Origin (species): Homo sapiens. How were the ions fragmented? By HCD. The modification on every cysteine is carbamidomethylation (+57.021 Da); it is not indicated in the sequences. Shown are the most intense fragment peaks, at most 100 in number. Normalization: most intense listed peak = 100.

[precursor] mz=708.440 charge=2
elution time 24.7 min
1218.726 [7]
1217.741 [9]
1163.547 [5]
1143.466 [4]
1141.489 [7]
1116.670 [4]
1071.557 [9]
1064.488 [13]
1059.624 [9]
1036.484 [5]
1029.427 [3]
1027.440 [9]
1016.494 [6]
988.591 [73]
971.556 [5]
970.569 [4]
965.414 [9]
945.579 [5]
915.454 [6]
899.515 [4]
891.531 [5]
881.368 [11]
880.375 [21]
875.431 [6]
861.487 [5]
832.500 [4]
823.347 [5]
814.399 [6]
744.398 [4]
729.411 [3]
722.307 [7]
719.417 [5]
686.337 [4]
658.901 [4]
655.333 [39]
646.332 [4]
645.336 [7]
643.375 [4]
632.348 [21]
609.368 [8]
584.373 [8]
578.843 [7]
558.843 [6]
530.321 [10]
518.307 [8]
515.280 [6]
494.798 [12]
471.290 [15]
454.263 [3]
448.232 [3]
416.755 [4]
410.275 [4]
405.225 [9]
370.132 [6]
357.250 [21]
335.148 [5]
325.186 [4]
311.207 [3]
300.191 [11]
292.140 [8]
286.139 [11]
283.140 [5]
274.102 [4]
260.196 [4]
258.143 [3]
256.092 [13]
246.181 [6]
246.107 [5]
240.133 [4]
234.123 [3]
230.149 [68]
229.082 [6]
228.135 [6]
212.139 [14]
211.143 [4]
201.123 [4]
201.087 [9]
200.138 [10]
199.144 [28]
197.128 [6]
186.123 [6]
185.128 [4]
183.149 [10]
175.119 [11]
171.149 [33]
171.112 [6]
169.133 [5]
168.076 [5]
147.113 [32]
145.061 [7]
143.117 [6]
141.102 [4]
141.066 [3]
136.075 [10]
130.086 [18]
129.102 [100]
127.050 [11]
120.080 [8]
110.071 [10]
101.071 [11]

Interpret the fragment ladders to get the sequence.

The precursor sits at m/z 708.440 with charge 2+, so the neutral mass is 1414.865 Da.

Stepping through the y ions from the C-terminus, beginning from water plus a proton (19.018):
y1 147.113: +128.095 = K
y2 260.196: +113.083 = L/I
y3 357.250: +97.054 = P
y4 471.290: +114.040 = N
y5 584.373: +113.083 = L/I
y ion 891.531: +307.158 = residues left unassigned
y ion 988.591: +97.060 = P
y ion 1116.670: +128.079 = K
Gap from the last y ion to MH+: 299.20 = residues left unassigned

From a start of one proton (1.007), the b ions read from the N-terminal end:
b2 199.144: +198.137 = perhaps V + V
b3 300.191: +101.047 = T
b ion 719.417: +419.226 = residues left unassigned
b ion 832.500: +113.083 = L/I
b ion 945.579: +113.079 = L/I
b ion 1059.624: +114.045 = N
From the last b ion up to MH+ less water: 338.24 = residues left unassigned

The complement of y 891.531 lies 194.07 from b 719.417: a gap, perhaps G + H

Result: {198.137}TKP{194.07}LLNPLK, incomplete where a mass is shown. L stands for leucine or isoleucine, which have the same mass.

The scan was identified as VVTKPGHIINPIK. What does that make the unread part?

The gap of 198.137 is VV, calculated 198.137.
The gap of 194.07 is GH, calculated 194.080.
Total: 1414.866 Da calculated, 1414.865 Da from the precursor.

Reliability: high, 99%
Assigned peaks: {"129.10": "y1-H2O", "988.59": "y9", "171.15": "a2", "147.11": "y1", "199.14": "b2", "632.35": "internal PGHIIN", "357.25": "y3", "130.09": "y1-NH3", "471.29": "y4", "494.80": "y9(2+)", "300.19": "b3", "110.07": "immonium H", "530.32": "b10(2+)", "1217.74": "y11", "405.23": "internal PGHI", "1059.62": "b10", "292.14": "internal PGH", "609.37": "y11(2+)", "584.37": "y5", "518.31": "internal PGHII", "578.84": "b11(2+)", "558.84": "y10(2+)", "971.56": "y9-NH3", "719.42": "b7", "945.58": "b9", "891.53": "y8", "325.19": "internal INP", "416.76": "b8(2+)", "832.50": "b8", "1116.67": "y10", "658.90": "y12(2+)", "410.28": "b4-H2O", "260.20": "y2", "454.26": "y4-NH3"}